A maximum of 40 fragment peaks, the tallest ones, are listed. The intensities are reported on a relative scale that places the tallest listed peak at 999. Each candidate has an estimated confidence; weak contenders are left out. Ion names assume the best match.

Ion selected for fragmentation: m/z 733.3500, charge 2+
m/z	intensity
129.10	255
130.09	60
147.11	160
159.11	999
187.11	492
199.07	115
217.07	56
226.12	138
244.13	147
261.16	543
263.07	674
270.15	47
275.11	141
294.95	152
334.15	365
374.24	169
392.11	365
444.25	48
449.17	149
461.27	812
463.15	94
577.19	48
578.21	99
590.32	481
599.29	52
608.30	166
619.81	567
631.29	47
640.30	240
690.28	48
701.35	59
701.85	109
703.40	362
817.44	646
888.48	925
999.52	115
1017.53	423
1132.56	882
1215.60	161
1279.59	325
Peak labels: {"y1": 147.11, "y2": 261.16, "y3": 374.24, "y4": 461.27, "y5": 590.32, "y6": 703.40, "y7": 817.44, "y8": 888.48, "y9": 1017.53, "y10": 1132.56, "y11": 1279.59, "y11++": 640.30, "b2": 187.11, "b3": 334.15, "b4": 449.17, "b5": 578.21, "y1-H2O": 129.10, "y1-NH3": 130.09, "y2-NH3": 244.13, "y4-NH3": 444.25, "y9-H2O": 999.52, "y11-CH4SO": 1215.60, "y11-CH4SO++": 608.30, "y11-H2O++": 631.29, "b3-CH4SO": 270.15, "a2": 159.11, "p-CH4SO++": 701.35, "int. M[+15.9949]D": 263.07, "int. M[+15.9949]DE": 392.11, "int. M[+15.9949]DEA": 463.15}
Peptide: SVM[+15.9949]DEANLESLNK, 0.99
Elemental formula: C59H100N16O25S | Explained intensity: 88% | Backbone bonds with an ion: 11 of 12 | Source protein: Solute carrier organic anion transporter family member 1B1 (SLCO1B1, Q9Y6L6) | Organism: Homo sapiens | Observed mass: 1464.685 Da | Residues the ladder does not order: S1-V2

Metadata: The sample was obtained from Homo sapiens. The spectra were recorded with HCD fragmentation.